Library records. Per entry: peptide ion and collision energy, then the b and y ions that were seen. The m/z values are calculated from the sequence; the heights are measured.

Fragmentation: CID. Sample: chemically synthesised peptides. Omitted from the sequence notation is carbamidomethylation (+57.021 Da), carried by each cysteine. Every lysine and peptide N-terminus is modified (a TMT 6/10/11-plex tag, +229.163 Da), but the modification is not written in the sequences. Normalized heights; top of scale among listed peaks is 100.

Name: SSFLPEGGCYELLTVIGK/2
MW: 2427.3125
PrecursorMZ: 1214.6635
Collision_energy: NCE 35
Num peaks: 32
376.2757 5 y1
404.2343 7 b2
433.2972 14 y2
546.3813 19 y3
551.3027 37 b3
645.4497 10 y4
664.3867 63 b4
746.4974 20 y5
761.4395 2 b5
859.5814 15 y6
882.9738 4 y14++
890.4821 21 b6
939.5159 1 y15++
947.5035 5 b7
972.6655 16 y7
1004.5250 5 b8
1101.7081 8 y8
1164.5557 8 b9
1264.7714 8 y9
1327.6190 6 b10
1424.8020 5 y10
1456.6616 19 b11
1481.8235 8 y11
1538.8450 28 y12
1569.7456 16 b12
1667.8876 4 y13
1682.8297 18 b13
1764.9403 100 y14
1783.8774 8 b14
1878.0244 10 y15
1882.9458 6 b15
1996.0299 13 b16

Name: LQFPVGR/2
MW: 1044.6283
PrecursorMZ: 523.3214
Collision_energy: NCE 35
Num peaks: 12
175.1190 16 y1
232.1404 4 y2
331.2088 2 y3
343.2543 45 b1
428.2616 32 y4
471.3128 59 b2
575.3300 31 y5
618.3813 100 b3
703.3886 53 y6
715.4340 6 b4
814.5024 52 b5
871.5239 41 b6

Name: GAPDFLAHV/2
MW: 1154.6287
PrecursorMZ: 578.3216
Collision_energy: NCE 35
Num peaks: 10
255.1452 22 y2
326.1823 8 y3
358.2288 2 b2
439.2664 2 y4
519.7822 100 b8++
586.3348 11 y5
717.3769 10 b5
798.4145 2 y7
830.4610 21 b6
901.4981 94 b7

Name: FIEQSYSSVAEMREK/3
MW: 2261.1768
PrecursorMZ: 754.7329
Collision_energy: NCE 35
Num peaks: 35
331.2133 2 y3++
376.2757 45 y1
377.2386 40 b1
396.7336 57 y4++
461.2549 6 y5++
490.3227 38 b2
496.7735 6 y6++
505.3183 23 y2
546.3077 9 y7++
589.8237 13 y8++
619.3653 45 b3
633.3397 15 y9++
661.4194 9 y3
714.8713 19 y10++
747.4238 11 b4
758.3874 4 y11++
792.4599 13 y4
822.4167 62 y12++
834.4559 30 b5
879.4401 26 b13++
886.9379 74 y13++
921.5025 9 y5
943.4800 100 y14++
992.5396 19 y6
997.5192 11 b6
1084.5513 9 b7
1091.6080 4 y7
1171.5833 9 b8
1178.6400 6 y8
1265.6721 9 y9
1270.6517 6 b9
1341.6888 6 b10
1428.7355 2 y10
1470.7314 15 b11
1515.7675 2 y11

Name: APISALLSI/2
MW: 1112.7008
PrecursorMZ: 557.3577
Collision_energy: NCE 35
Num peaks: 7
219.1339 31 y2
332.2180 23 y3
445.3021 15 y4
511.3441 15 b3
669.4133 38 b5
782.4974 100 b6
895.5814 77 b7

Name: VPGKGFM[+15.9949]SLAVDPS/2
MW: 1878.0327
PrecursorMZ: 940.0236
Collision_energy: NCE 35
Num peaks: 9
329.2386 4 b1
696.4097 3 b9++
731.9282 7 b10++
775.9080 1 y13++
781.4625 10 b11++
838.9760 100 b12++
840.5707 2 b4
887.5023 2 b13++
1550.8086 3 y13

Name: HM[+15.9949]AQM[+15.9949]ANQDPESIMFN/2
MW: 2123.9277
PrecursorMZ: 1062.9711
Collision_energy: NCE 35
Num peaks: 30
367.2291 3 b1
411.1697 3 y3
514.2645 2 b2
524.2537 3 y4
585.3016 3 b3
587.2708 8 b8++
611.2858 2 y5
644.7842 31 b9++
693.3106 1 b10++
713.3602 7 b4
740.3284 1 y6
757.8319 30 b11++
801.3479 18 b12++
837.3811 44 y7
857.8900 34 b13++
860.3956 10 b5
923.4102 74 b14++
931.4327 11 b6
952.4081 10 y8
996.9444 62 b15++
1045.4757 32 b7
1080.4667 1 y9
1173.5342 18 b8
1194.5095 3 y10
1265.5466 3 y11
1288.5612 100 b9
1412.5820 2 y12
1514.6565 7 b11
1601.6886 2 b12
1714.7726 2 b13

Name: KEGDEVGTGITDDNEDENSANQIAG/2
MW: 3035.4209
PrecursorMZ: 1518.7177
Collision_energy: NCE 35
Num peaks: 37
587.4281 11 b1
660.3311 1 y7
716.4707 14 b2
773.4922 4 b3
774.3741 2 y8
830.9434 7 b12++
888.5191 100 b4
903.4166 3 y9
945.4783 2 b14++
1009.9996 6 b15++
1017.5617 25 b5
1018.4436 11 y10
1067.5131 31 b16++
1116.6301 38 b6
1132.0343 9 b17++
1147.4862 1 y11
1173.6516 12 b7
1189.0558 16 b18++
1232.5718 14 b19++
1261.5292 6 y12
1268.0903 11 b20++
1274.6992 12 b8
1325.1118 36 b21++
1331.7207 12 b9
1376.5560 3 y13
1389.1411 50 b22++
1444.8048 34 b10
1445.6831 48 b23++
1481.2017 44 b24++
1491.5830 1 y14
1545.8524 6 b11
1592.6307 1 y15
1660.8794 53 b12
1762.7362 2 y17
1775.9064 53 b13
1889.9492 7 b14
1920.8053 5 y19

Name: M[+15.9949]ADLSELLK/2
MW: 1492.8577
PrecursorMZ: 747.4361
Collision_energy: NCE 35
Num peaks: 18
376.2757 39 y1
377.2056 11 b1
448.2427 5 b2
466.3049 2 y6++
489.3598 21 y2
559.3369 2 y8++
563.2697 54 b3
602.4438 28 y3
676.3537 19 b4
731.4865 14 y4
763.3857 4 b5
818.5185 21 y5
892.4283 18 b6
931.6025 100 y6
1005.5124 11 b7
1046.6295 10 y7
1117.6666 17 y8
1118.5964 27 b8